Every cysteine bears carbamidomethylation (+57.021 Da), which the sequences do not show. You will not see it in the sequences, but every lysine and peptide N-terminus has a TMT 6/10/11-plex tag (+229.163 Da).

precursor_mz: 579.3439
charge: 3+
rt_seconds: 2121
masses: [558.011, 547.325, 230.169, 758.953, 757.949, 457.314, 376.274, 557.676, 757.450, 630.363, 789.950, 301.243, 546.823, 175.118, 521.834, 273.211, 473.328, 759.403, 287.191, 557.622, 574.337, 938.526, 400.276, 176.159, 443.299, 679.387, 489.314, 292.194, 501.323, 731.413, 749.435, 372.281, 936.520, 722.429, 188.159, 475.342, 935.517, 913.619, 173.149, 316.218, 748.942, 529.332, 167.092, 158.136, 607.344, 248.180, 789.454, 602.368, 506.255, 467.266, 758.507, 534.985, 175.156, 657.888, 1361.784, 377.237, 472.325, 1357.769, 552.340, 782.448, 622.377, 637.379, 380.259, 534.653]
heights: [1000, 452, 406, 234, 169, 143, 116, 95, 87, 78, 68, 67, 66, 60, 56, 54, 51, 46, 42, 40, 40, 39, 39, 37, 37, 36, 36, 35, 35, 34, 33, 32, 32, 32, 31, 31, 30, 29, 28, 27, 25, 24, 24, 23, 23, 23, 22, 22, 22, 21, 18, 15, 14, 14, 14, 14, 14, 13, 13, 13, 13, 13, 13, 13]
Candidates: {"GITEEPM(ox)KK": "fairly confident"}
Modifications: oxidation on M7 | Formula: C68[13C]12H137N14[15N]3O22S | Theoretical neutral mass: 1735.0158 Da | Precursor error: -3.4 ppm | Matched intensity: 48% | Cleavages seen: 6 of 8 | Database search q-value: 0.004 | Source protein: Apoptotic chromatin condensation inducer in the nucleus (Acin1, Q9JIX8) | Protein's organism: Mus musculus | Measured neutral mass: 1735.010 Da
Fragment assignments: intact tag at 230.169, b1 at 287.191, a2 at 372.281, y1 at 376.274, b2 at 400.276, y4-CH4SO(2+) at 457.314, a3 at 473.328, y4(2+) at 489.314, b3 at 501.323, parent-CH4SO(3+) at 558.011, a4 at 602.368, b4 at 630.363, a5 at 731.413, b5 at 759.403, y4-CH4SO at 913.619

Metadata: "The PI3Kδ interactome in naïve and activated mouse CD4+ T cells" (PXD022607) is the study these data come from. Species: Mus musculus. The sample: material: CD4+ T cell blasts; extract: streptavidin affinity purification; mixed: p110δ-AviTag vs control pull-down, unstimulated vs TCR-stimulated. The proteins underwent trypsin digestion. Mass spectrometer Q Exactive Plus, fragmentation HCD.